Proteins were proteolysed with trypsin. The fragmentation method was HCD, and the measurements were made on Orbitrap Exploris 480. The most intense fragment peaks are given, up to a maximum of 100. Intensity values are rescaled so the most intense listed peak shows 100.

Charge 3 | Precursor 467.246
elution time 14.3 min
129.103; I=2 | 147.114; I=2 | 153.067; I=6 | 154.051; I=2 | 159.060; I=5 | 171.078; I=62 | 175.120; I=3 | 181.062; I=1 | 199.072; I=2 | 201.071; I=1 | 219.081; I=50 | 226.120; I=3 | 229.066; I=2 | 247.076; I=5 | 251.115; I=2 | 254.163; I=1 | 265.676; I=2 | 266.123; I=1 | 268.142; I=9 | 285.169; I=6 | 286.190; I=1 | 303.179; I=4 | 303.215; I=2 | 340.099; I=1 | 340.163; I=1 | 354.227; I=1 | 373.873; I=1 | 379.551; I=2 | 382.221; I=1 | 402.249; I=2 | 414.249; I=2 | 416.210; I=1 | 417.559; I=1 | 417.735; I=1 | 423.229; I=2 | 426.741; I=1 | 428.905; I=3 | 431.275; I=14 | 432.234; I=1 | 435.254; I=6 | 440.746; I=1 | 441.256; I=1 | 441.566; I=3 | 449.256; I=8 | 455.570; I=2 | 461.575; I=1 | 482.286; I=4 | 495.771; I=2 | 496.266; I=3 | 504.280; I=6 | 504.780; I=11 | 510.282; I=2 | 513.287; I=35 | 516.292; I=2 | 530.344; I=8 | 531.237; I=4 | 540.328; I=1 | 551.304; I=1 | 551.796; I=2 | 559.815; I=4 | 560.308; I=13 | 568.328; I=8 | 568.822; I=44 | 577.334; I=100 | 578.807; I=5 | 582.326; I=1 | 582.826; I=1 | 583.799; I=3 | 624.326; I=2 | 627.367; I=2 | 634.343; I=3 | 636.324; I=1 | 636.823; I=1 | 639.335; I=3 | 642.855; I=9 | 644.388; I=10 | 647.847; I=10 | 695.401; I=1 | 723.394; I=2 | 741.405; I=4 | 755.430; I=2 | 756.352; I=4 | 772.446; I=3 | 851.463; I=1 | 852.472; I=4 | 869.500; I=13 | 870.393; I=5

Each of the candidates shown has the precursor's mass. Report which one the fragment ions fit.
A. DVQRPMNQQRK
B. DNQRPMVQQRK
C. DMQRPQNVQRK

C, peptide DMQRPQNVQRK. b and y ions matched to peaks: 4 for A, 4 for B and 16 for C.

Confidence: 99%
Assignments:
129.103: y1-H2O
147.114: y1
219.081: a2
226.120: int. PQ
229.066: b2-H2O
247.076: b2
254.163: int. RP
265.676: y4++
266.123: b4++
285.169: int. QR
286.190: y2-NH3
303.215: y2
340.163: int. PQN
382.221: int. QRP
414.249: y3-NH3
416.210: int. MQR
426.741: y7-NH3++
428.905: y10+++
431.275: y3
435.254: y7++
461.575: prec-NH3+++
496.266: int. RPQN
510.282: int. QRPQ
530.344: y4
531.237: b4
568.822: y9-NH3++
577.334: y9++
627.367: y5-NH3
634.343: y10-NH3++
642.855: y10++
644.388: y5
723.394: int. PQNVQR
756.352: b6
772.446: y6
852.472: y7-NH3
869.500: y7
870.393: b7